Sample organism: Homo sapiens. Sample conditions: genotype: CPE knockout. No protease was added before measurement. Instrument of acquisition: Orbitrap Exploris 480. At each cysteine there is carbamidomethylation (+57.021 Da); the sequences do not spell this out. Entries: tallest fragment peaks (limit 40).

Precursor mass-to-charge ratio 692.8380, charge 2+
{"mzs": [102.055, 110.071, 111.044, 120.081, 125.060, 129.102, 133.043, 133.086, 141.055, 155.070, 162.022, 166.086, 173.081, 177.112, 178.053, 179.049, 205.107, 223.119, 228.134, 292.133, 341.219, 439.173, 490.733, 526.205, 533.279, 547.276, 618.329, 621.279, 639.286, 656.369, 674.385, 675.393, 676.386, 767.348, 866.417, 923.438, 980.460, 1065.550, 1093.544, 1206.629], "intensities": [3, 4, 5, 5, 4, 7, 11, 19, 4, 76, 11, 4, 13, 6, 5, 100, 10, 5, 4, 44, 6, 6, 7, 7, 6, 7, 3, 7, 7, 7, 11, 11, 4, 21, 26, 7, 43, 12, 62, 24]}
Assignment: DWHSLQVGGLIC (very strong)
Explained intensity: 66% | Backbone bonds with an ion: 9 of 11 | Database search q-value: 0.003 | Protein: FXYD domain-containing ion transport regulator 3 (FXYD3, Q14802) | Position in protein: 33-44 | Protein's organism: Homo sapiens | Observed mass: 1383.661 Da | Residues whose order the peaks leave open: D1-H3
Explained peaks: y1 179.049, y2 292.133, y6 618.329, b3 439.173, b4 526.205, b5 639.286, b6 767.348, b7 866.417, b8 923.438, b9 980.460, b9(2+) 490.733, b10 1093.544, b10(2+) 547.276, b11 1206.629, y10-H2O 1065.550, y10-H2O(2+) 533.279, b5-H2O 621.279, internal QV 228.134, internal LQV 341.219, immonium H 110.071, immonium C(cam) 133.043